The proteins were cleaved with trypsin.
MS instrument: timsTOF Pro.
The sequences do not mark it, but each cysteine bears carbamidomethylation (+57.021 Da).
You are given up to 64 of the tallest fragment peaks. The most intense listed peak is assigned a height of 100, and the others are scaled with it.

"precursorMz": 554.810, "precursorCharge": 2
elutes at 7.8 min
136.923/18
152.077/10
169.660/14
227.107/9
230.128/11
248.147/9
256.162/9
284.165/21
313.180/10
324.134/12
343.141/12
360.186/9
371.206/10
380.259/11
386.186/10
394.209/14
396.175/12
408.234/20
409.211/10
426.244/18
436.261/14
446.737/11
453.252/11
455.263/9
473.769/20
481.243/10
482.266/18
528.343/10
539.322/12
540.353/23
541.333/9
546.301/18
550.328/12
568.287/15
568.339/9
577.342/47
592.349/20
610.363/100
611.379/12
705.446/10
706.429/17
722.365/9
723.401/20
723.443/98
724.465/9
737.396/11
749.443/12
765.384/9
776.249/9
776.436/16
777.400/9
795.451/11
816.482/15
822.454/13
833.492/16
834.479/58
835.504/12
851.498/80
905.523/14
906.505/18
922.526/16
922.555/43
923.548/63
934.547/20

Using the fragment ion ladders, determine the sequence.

Converting the precursor at m/z 554.810 (2+) to neutral mass gives 1107.605 Da.

Reading from the C-terminal end, the y series starts at water plus a proton (19.018):
y2 284.165: +265.147 = maybe H + K; order not shown
y4 426.244: +142.079 = possibly A + A
y5 539.322: +113.078 = L/I
y6 610.363: +71.041 = A
y7 723.443: +113.080 = L/I
y8 851.498: +128.055 = Q
y9 922.555: +71.057 = A
Difference between MH+ and the last y ion: 186.06 = W

Result: WAQLAL[gap 142.079][gap 265.147], incomplete where a mass is shown. L = Leu or Ile.

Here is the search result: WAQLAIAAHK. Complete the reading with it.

142.079 Da is AA, whose residues add up to 142.074.
265.147 Da is HK, whose residues add up to 265.154.
Peptide mass: 1107.619 Da (calculated).

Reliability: secure, 99%
Fragment assignments: 610.363 = y6, 723.443 = y7, 851.498 = y8, 834.479 = y8-NH3, 922.555 = y9, 284.165 = y2, 408.234 = y4-H2O, 546.301 = prec-NH3++, 426.244 = y4, 706.429 = y7-NH3, 905.523 = y9-NH3, 539.322 = y5, 230.128 = a2, 737.396 = b7-NH3, 453.252 = y9-NH3++, 386.186 = b3, 409.211 = y4-NH3, 256.162 = AIA internal